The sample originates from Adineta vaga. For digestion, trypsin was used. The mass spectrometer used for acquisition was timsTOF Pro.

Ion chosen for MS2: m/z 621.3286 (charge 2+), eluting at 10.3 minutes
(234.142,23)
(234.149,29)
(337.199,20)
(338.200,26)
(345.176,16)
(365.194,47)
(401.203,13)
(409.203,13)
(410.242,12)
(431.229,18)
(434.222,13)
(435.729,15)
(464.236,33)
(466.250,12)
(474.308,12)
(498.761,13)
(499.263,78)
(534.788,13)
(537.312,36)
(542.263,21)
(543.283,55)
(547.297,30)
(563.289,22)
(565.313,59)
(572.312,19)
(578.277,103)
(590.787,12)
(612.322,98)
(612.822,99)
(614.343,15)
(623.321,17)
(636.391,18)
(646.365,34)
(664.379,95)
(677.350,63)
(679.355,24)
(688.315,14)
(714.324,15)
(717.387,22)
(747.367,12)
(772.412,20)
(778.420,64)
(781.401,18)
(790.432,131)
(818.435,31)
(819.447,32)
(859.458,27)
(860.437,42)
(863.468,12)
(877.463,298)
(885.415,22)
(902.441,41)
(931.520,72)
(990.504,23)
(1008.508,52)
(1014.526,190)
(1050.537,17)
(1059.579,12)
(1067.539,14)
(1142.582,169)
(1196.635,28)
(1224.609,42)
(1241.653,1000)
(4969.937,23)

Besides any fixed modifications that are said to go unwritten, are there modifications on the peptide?
No, nothing to report.

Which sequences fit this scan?
VGAHSLVNTESK (very high)

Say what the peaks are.
234.142 is y2+ | 464.236 is y4+ | 578.277 is y5+ | 677.350 is y6+ | 790.432 is y7+ | 877.463 is y8+ | 1014.526 is y9+ | 543.283 is y10++ | 1142.582 is y11+ | 365.194 is b4+ | 565.313 is b6+ | 664.379 is b7+ | 778.420 is b8+ | 1008.508 is b10+ | 345.176 is y3-H2O+ | 772.412 is y7-H2O+ | 859.458 is y8-H2O+ | 860.437 is y8-NH3+ | 498.761 is y9-H2O++ | 1067.539 is y10-H2O+ | 563.289 is y11-NH3++ | 434.222 is b5-H2O+ | 547.297 is b6-H2O+ | 646.365 is b7-H2O+ | 431.229 is b9-H2O++ | 990.504 is b10-H2O+ | 337.199 is a4+ | 537.312 is a6+ | 612.322 is p-H2O++ | 612.822 is p-NH3++ | 1241.653 is p+

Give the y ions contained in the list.
y2, y4, y5, y6, y7, y8, y9, y10 and y11.

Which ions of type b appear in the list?
b4, b6, b7, b8 and b10.

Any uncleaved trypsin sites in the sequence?
No site was missed.

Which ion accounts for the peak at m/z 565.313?
m/z 565.313 = b6+; the first 6 residues (VGAHSL), charge 1+.